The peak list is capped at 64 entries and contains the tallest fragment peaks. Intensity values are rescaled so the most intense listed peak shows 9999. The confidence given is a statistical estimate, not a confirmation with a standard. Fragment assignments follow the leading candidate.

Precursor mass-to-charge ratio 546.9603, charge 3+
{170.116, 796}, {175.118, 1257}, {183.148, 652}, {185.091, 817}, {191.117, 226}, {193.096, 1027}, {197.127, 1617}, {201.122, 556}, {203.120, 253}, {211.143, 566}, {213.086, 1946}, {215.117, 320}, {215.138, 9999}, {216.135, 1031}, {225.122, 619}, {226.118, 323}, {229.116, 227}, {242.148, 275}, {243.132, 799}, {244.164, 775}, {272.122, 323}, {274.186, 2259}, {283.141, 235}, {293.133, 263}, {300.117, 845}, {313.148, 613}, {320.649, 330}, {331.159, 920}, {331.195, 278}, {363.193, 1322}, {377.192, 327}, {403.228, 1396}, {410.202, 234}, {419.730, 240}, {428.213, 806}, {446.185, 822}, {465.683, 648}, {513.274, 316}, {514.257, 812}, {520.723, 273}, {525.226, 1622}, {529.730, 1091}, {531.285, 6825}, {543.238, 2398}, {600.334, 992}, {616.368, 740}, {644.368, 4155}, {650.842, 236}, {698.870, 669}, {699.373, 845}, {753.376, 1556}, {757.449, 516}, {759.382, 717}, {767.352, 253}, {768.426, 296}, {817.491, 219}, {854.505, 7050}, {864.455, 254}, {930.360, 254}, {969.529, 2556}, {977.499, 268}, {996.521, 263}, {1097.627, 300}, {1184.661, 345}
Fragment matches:
175.118: y1
242.148: b2
428.213: b4
543.238: b5
753.376: b7
225.122: b2-NH3
410.202: b4-H2O
525.226: b5-H2O
Best candidate: LQEGDPIIALTEPSR [0.90]
Modifications: none | Molecular formula: C71H119N19O25 | Mass error: -2.1 ppm | Cleavages seen: 5 of 14 | Measured neutral mass: 1637.859 Da | Residues the ladder does not order: L1-Q2, E3-G4, P6-I7, I8-S14

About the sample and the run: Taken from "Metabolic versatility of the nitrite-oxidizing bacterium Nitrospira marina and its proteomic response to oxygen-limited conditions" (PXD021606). Taxonomy: Nitrospira marina Nb-295. Sample conditions: strain: Nb-295; material: cells. Proteolysis was carried out with trypsin. The measurements were made on Q Exactive.